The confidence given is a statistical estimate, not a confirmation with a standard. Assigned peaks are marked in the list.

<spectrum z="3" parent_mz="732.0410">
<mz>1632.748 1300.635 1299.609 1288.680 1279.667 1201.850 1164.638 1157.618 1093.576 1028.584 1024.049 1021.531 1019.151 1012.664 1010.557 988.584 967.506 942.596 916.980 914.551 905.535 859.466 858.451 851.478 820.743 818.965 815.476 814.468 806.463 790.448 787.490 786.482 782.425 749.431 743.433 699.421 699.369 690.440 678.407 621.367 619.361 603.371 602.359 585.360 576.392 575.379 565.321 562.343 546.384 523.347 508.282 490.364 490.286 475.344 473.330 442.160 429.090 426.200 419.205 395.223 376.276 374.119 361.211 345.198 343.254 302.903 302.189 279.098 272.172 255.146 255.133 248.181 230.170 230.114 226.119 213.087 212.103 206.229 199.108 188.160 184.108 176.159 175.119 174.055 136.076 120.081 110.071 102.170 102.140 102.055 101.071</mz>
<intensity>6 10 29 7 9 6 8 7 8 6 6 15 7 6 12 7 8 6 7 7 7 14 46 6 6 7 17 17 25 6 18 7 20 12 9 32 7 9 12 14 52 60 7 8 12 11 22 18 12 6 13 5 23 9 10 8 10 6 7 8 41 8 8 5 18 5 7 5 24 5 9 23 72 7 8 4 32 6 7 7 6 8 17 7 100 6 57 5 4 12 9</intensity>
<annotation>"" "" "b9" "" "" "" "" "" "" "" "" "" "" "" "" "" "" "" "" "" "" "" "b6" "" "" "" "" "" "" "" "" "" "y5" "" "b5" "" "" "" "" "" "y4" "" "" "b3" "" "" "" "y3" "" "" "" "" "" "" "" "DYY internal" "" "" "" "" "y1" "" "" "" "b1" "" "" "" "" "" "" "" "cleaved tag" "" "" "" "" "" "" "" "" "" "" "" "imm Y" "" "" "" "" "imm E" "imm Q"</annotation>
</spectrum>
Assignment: (+229.16)-IQNTGDYYDLYGGEK(+229.16)
Posterior probability: 0.99
Close rivals: none
Calculated monoisotopic mass: 2193.0996 Da; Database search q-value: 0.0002; Species: Rattus norvegicus; Residues the ladder does not order: Q2-N3, T4-G5, Y7-D9, G13-E14

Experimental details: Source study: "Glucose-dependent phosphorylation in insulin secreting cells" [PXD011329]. The sample analysed here came from Rattus norvegicus. Sample details: strain: INS-1E; material: cell lysate; medium: Krebs-Ringer bicarbonate HEPES buffer; multiplexed conditions: high glucose 16.7 mM and low glucose 2.5 mM at 5, 30 and 60 min. Enzyme used for proteolysis: trypsin. Recorded on LTQ Orbitrap Elite.